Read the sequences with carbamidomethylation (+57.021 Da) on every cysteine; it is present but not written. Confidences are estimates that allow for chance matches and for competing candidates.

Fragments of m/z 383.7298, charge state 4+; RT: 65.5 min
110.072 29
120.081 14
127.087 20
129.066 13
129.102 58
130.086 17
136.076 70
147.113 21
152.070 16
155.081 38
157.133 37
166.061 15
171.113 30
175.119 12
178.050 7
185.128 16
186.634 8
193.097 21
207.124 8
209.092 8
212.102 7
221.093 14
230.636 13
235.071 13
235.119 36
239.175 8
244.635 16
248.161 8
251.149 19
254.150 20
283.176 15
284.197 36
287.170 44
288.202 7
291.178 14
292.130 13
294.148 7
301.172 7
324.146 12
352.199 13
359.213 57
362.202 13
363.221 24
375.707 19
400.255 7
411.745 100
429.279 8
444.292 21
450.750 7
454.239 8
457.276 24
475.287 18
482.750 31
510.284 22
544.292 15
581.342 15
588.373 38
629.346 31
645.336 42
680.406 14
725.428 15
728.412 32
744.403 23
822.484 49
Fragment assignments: {"y1": 147.113, "y2": 248.161, "y3": 362.202, "y4": 475.287, "y5": 588.373, "y6": 725.428, "y6^2": 363.221, "y7": 822.484, "y7^2": 411.745, "y10^3": 359.213, "b3": 287.170, "b4": 400.255, "b5": 457.276, "y1-18": 129.102, "y1-17": 130.086, "a5": 429.279, "internal GPG": 212.102, "internal PGV": 254.150, "imm. H": 110.072}
Sequences that fit: {"KSALGPGVPHIINTK": "very high, 99%"}
Modified residues: none; Formula: C69H118N20O19; Theoretical neutral mass: 1530.8882 Da; Precursor mass error: +1.2 ppm; Source protein: DNA-directed RNA polymerase I subunit RPA49 (POLR1E, Q9GZS1); Location: 295-309; Precursor neutral mass: 1530.890 Da

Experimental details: The specimen is from Homo sapiens. Experimental condition: strain: HEK293T; material: cells. The sample was digested using trypsin. Ions fragmented via HCD.